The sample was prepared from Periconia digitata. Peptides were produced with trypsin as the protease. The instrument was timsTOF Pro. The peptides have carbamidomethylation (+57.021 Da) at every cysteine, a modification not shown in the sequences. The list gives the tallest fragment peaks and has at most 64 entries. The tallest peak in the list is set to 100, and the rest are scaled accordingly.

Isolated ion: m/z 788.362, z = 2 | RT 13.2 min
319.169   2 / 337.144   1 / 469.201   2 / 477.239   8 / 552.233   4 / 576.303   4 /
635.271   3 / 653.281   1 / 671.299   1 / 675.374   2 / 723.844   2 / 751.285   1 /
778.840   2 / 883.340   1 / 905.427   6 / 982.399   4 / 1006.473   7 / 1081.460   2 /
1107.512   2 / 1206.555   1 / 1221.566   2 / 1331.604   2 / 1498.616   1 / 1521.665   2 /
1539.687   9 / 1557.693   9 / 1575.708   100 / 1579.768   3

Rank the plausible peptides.
EPQNTTDDVVSASGR [99%]

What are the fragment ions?
y3	319.169
b3-H2O	337.144
b4	469.201
y5	477.239
b5-H2O	552.233
y6	576.303
b6-H2O	653.281
b6	671.299
y7	675.374
y14^2	723.844
b8-H2O	883.340
y9	905.427
b9-H2O	982.399
y10	1006.473
b10-H2O	1081.460
y11	1107.512
y12	1221.566
y13-H2O	1331.604
precursor	1575.708